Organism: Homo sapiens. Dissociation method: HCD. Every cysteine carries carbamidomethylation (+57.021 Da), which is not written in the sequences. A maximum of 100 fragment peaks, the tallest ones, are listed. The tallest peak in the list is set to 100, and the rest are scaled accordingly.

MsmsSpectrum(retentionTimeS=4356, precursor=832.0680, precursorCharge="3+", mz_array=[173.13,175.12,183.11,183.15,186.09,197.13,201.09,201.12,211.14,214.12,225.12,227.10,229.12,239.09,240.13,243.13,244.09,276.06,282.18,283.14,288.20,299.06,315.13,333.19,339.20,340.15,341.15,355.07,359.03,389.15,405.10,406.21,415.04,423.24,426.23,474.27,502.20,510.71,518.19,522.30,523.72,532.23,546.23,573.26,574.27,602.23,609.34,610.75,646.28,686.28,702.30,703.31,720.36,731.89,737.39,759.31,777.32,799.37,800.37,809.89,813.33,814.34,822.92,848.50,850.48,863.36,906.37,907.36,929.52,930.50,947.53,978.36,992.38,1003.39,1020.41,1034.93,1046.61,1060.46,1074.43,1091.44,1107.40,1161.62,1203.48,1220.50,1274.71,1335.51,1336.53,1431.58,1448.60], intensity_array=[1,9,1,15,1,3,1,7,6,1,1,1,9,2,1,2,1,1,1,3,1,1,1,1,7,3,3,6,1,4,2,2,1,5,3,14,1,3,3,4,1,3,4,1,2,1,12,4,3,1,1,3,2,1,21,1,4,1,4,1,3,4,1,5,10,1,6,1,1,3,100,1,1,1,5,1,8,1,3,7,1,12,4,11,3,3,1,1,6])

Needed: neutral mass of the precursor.
Multiplying (m/z − 1.00728) by 3 gives a neutral mass of 2493.182 Da.

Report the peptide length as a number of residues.
It has 21 residues.

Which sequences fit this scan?
IDCEKMENAELDVPIQSVFTR - firm, 99%

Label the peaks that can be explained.
y1 +R = 175.12, y3 +FT = 423.24, y4 +V = 522.30, y5 +S = 609.34, y6 +Q = 737.39, y7 +I = 850.48, y8 +P = 947.53, y8++ = 474.27, y9 +V = 1046.61, y10 +D = 1161.62, y11 +L = 1274.71, b2 +ID = 229.12, b3 +C = 389.15, b4 +E = 518.19, b6 +KM = 777.32, b7 +E = 906.37, b8 +N = 1020.41, b8++ = 510.71, b9 +A = 1091.44, b9++ = 546.23, b10 +E = 1220.50, b10++ = 610.75, b12 +LD = 1448.60, y3-NH3 = 406.21, y6-NH3 = 720.36, y8-H2O = 929.52, y8-NH3 = 930.50, b6-H2O = 759.31, b8-NH3 = 1003.39, b8-NH3++ = 502.20, b9-NH3 = 1074.43, b10-NH3++ = 602.23, b12-NH3 = 1431.58, a2 = 201.12, internal-PI-CO = 183.15, internal-NA = 186.09, internal-VP = 197.13, internal-AE = 201.09, internal-PI = 211.14, internal-EL-H2O = 225.12, internal-EL = 243.13, internal-EN = 244.09, internal-DC = 276.06, internal-ENA = 315.13, internal-PIQ = 339.20, internal-DCE = 405.10, internal-PIQS = 426.23

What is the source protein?
Thrombospondin-1 (THBS1, P07996), residues 169 to 189.